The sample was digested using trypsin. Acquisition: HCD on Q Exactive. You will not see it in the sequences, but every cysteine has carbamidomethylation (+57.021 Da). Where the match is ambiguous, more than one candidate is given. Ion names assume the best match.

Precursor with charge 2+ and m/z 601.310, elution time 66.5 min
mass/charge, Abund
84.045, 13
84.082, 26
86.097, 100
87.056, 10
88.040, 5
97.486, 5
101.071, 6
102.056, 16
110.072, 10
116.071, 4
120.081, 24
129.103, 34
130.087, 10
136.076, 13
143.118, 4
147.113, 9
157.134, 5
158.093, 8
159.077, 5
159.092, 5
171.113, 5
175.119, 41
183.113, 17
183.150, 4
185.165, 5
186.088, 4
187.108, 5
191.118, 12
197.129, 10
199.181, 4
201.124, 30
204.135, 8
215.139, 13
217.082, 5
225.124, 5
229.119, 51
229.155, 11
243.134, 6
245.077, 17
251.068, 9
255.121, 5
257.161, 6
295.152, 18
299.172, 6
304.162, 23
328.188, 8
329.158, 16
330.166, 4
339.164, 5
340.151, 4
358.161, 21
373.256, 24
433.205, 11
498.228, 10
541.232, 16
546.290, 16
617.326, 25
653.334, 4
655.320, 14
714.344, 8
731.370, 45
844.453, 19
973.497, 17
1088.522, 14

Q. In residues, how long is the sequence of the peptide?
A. 10 residues long.

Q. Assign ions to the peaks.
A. 84.045 -> immonium E-H2O; 86.097 -> immonium L/I; 87.056 -> immonium N; 88.040 -> immonium D; 102.056 -> immonium E; 158.093 -> y1-NH3; 175.119 -> y1; 186.088 -> internal NA; 201.124 -> a2; 215.139 -> internal EL-CO; 217.082 -> internal DE-CO; 225.124 -> internal EL-H2O; 229.119 -> b2; 243.134 -> internal EL; 245.077 -> internal DE; 299.172 -> internal LNA; 304.162 -> y2; 330.166 -> a3; 340.151 -> b3-H2O; 358.161 -> b3; 433.205 -> y3; 546.290 -> y4; 617.326 -> y5; 714.344 -> y6-NH3; 731.370 -> y6; 844.453 -> y7; 973.497 -> y8; 1088.522 -> y9

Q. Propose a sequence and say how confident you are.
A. LDELNALEER, secure